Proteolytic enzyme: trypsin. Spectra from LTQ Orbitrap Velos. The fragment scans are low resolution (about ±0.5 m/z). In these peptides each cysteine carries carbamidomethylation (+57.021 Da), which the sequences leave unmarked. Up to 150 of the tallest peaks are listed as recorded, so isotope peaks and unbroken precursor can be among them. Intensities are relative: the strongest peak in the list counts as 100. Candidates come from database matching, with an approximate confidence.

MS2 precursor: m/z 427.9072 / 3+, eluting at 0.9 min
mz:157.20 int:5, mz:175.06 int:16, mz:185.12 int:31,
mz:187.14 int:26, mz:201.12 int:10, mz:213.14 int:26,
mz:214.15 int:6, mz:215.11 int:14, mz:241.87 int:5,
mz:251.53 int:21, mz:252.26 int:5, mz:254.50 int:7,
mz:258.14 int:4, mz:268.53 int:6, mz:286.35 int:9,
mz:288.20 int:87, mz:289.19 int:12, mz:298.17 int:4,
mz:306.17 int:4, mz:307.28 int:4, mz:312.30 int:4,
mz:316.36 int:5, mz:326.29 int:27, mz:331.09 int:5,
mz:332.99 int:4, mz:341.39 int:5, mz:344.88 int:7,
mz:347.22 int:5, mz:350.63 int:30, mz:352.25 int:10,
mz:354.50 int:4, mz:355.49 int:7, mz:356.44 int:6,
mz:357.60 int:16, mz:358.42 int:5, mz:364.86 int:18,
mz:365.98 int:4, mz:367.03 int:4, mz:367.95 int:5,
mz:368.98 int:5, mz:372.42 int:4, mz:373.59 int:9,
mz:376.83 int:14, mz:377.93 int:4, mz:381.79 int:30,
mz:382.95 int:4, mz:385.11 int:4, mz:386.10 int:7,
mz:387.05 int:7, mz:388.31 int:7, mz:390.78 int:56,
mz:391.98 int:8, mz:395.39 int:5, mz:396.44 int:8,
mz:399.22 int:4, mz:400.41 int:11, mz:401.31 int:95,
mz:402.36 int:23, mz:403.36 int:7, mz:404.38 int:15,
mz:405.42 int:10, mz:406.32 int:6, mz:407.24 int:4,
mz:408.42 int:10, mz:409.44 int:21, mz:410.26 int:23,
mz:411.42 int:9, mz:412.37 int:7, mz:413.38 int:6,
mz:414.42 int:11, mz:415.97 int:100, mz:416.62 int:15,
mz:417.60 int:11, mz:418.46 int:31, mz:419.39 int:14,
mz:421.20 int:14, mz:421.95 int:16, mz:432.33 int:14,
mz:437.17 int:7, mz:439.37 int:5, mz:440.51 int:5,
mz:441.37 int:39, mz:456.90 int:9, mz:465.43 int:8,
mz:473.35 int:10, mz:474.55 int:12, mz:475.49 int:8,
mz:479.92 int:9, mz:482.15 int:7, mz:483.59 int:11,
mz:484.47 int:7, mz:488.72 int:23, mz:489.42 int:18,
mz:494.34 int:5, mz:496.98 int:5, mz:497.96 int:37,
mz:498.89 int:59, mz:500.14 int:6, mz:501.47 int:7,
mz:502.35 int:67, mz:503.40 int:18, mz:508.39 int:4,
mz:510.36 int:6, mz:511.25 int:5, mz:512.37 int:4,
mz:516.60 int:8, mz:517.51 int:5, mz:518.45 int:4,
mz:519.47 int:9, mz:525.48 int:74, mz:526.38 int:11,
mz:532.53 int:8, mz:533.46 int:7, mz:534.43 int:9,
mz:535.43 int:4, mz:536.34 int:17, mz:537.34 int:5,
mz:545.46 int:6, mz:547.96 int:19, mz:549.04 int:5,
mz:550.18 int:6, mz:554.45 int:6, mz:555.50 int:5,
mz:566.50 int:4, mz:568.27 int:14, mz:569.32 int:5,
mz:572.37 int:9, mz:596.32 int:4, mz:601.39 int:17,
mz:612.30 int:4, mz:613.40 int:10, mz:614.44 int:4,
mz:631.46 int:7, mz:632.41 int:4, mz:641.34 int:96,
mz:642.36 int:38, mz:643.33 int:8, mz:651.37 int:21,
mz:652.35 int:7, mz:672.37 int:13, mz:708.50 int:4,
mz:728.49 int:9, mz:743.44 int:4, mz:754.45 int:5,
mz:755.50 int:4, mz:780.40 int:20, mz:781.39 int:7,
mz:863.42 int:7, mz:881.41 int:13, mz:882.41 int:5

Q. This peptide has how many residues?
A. Residue count: 11.

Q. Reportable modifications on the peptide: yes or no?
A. Negative.

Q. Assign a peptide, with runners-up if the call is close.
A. TLHLADETLIR
Estimated confidence: very high, 99%

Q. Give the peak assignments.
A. y1 = 175.06 | y2 = 288.20 | y3 = 401.31 | y4 = 502.35 | y5 = 631.46 | y7++ = 409.44 | y9++ = 534.43 | b2 = 215.11 | b3 = 352.25 | b5 = 536.34 | b6 = 651.37 | b6++ = 326.29 | b7 = 780.40 | b7++ = 390.78 | b8 = 881.41 | b8++ = 441.37 | b9++ = 497.96 | b7-H2O++ = 381.79 | a2 = 187.14 | precursor-H2O+++ = 421.95 | y3 13C = 402.36 | y4 13C = 503.40 | b5 13C = 537.34 | y5 13C = 632.41 | b6 13C = 652.35 | b7 13C = 781.39 | b8 13C = 882.41

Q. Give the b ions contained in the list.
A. b2, b3, b5, b6, b7, b8 and b9.